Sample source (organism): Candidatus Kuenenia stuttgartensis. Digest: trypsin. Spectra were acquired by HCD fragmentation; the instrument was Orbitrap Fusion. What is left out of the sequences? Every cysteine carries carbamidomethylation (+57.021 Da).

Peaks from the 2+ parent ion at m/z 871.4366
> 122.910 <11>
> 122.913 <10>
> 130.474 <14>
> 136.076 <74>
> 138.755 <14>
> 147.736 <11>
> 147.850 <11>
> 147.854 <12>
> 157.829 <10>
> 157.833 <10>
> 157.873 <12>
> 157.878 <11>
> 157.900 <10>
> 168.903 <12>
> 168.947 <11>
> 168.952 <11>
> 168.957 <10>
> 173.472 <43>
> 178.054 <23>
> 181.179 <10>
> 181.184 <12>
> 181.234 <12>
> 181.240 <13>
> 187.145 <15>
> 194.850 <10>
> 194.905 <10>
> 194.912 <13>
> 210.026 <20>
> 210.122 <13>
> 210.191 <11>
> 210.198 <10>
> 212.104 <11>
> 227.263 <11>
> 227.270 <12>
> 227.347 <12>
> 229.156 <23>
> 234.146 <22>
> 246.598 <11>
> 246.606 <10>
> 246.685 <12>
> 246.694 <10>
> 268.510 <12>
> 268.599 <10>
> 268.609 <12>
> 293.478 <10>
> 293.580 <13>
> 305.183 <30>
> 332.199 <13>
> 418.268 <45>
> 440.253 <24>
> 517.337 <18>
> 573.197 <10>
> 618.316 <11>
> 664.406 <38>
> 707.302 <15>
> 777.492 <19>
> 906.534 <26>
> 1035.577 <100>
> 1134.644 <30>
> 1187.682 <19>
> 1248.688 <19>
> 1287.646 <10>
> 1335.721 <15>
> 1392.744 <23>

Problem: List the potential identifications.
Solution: ADYGSNVEEIFVLASK
Match probability: 99%

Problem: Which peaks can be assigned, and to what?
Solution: imm(Y) = 136.076 | y2 = 234.146 | y3 = 305.183 | y4 = 418.268 | y5 = 517.337 | y6 = 664.406 | b7 = 707.302 | y7 = 777.492 | y8 = 906.534 | y9 = 1035.577 | y10 = 1134.644 | y11 = 1248.688 | y12 = 1335.721 | y13 = 1392.744

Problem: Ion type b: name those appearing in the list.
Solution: b7.

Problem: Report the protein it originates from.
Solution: Glutamate synthase (NADPH) large chain (KsCSTR_24380, Q1Q3W5, Kuenenia stuttgartiensis), residues 430 to 445.

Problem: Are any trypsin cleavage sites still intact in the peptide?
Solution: No, none.